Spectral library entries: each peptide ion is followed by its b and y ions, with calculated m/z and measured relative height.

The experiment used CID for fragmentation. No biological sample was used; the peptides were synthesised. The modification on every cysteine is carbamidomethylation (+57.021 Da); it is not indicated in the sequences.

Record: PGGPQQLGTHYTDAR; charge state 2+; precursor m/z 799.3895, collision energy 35
246.16 420 y2
361.18 40 y3
437.21 100 b5
460.71 40 y8 2+
462.23 100 y4
517.26 20 y9 2+
565.27 160 b6
568.78 10 b11 2+
581.29 40 y10 2+
619.30 20 b12 2+
625.29 280 y5
645.32 20 y11 2+
676.82 60 b13 2+
678.36 230 b7
693.84 250 y12 2+
712.33 30 b14 2+
722.35 490 y13 2+
735.38 170 b8
750.86 260 y14 2+
762.35 320 y6
836.43 30 b9
863.40 160 y7
920.42 999 y8
973.48 160 b10
1033.51 430 y9
1136.55 180 b11
1161.56 160 y10
1237.60 80 b12
1289.62 30 y11
1352.62 999 b13
1386.68 10 y12
1423.66 70 b14

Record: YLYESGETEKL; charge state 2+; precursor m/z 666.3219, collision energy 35
260.20 60 y2
277.15 260 b2
389.24 20 y3
440.22 90 b3
490.29 110 y4
528.25 150 y9 2+
569.26 140 b4
584.79 20 y10 2+
600.77 50 b10 2+
619.33 30 y5
656.29 50 b5
676.35 150 y6
713.31 20 b6
763.38 340 y7
842.36 100 b7
892.43 290 y8
943.40 30 b8
1055.49 999 y9
1072.45 200 b9
1168.57 30 y10
1200.54 40 b10

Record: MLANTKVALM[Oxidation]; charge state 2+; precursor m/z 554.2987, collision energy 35
166.05 120 y1
245.13 330 b2
279.14 200 y2
316.17 190 b3
330.18 20 b6 2+
350.17 90 y3
379.72 20 b7 2+
396.72 20 y7 2+
415.23 30 b8 2+
430.21 90 b4
432.24 40 y8 2+
449.24 110 y4
471.78 70 b9 2+
488.78 130 y9 2+
531.26 160 b5
577.34 210 y5
659.35 80 b6
678.39 220 y6
758.42 140 b7
792.43 380 y7
829.46 290 b8
863.47 999 y8
942.54 440 b9
976.55 60 y9